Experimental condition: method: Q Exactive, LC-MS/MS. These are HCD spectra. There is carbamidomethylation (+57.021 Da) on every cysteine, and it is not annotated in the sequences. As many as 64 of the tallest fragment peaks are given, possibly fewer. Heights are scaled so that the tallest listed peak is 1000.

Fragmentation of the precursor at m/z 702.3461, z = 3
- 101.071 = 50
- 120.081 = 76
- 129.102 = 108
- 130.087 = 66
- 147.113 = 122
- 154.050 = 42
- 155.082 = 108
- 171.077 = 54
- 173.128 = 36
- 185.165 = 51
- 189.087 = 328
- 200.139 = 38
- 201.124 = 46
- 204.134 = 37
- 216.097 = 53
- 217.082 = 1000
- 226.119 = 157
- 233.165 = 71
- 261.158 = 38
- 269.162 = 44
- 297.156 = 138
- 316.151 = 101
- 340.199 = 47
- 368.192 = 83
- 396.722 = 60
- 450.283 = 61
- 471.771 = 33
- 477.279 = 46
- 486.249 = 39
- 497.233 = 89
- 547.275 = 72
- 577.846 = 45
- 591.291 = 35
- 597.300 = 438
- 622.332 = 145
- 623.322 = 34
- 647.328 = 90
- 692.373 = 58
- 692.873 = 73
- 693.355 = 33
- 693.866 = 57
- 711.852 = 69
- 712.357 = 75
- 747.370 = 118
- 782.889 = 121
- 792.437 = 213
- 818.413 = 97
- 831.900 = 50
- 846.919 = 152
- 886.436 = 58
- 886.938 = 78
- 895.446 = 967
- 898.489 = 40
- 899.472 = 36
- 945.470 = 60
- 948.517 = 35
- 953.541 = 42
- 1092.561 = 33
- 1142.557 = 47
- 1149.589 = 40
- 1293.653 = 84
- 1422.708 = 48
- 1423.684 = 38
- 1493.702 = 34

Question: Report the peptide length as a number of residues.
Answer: Its length is 23 residues.

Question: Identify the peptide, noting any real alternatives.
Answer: SEVPGAAAEGSGGSGVGIGDRFK, probability 99%

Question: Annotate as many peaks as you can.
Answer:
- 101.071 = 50 unassigned
- 120.081 = 76 F immonium
- 129.102 = 108 y1-H2O
- 130.087 = 66 y1-NH3
- 147.113 = 122 y1
- 154.050 = 42 unassigned
- 155.082 = 108 int PG
- 171.077 = 54 unassigned
- 173.128 = 36 unassigned
- 185.165 = 51 unassigned
- 189.087 = 328 a2
- 200.139 = 38 unassigned
- 201.124 = 46 unassigned
- 204.134 = 37 unassigned
- 216.097 = 53 unassigned
- 217.082 = 1000 b2
- 226.119 = 157 int PGA
- 233.165 = 71 unassigned
- 261.158 = 38 unassigned
- 269.162 = 44 unassigned
- 297.156 = 138 int PGAA
- 316.151 = 101 b3
- 340.199 = 47 unassigned
- 368.192 = 83 int PGAAA
- 396.722 = 60 y7²⁺
- 450.283 = 61 y3
- 471.771 = 33 unassigned
- 477.279 = 46 unassigned
- 486.249 = 39 unassigned
- 497.233 = 89 int PGAAAE
- 547.275 = 72 unassigned
- 577.846 = 45 unassigned
- 591.291 = 35 unassigned
- 597.300 = 438 y20³⁺
- 622.332 = 145 y5
- 623.322 = 34 unassigned
- 647.328 = 90 y14²⁺
- 692.373 = 58 unassigned
- 692.873 = 73 unassigned
- 693.355 = 33 unassigned
- 693.866 = 57 unassigned
- 711.852 = 69 y15²⁺
- 712.357 = 75 y15²⁺ isotope
- 747.370 = 118 y16²⁺
- 782.889 = 121 y17²⁺
- 792.437 = 213 y7
- 818.413 = 97 y18²⁺
- 831.900 = 50 unassigned
- 846.919 = 152 y19²⁺
- 886.436 = 58 y20-H2O²⁺
- 886.938 = 78 y20-NH3²⁺
- 895.446 = 967 y20²⁺
- 898.489 = 40 unassigned
- 899.472 = 36 unassigned
- 945.470 = 60 unassigned
- 948.517 = 35 y9
- 953.541 = 42 unassigned
- 1092.561 = 33 unassigned
- 1142.557 = 47 unassigned
- 1149.589 = 40 unassigned
- 1293.653 = 84 y14
- 1422.708 = 48 y15
- 1423.684 = 38 unassigned
- 1493.702 = 34 unassigned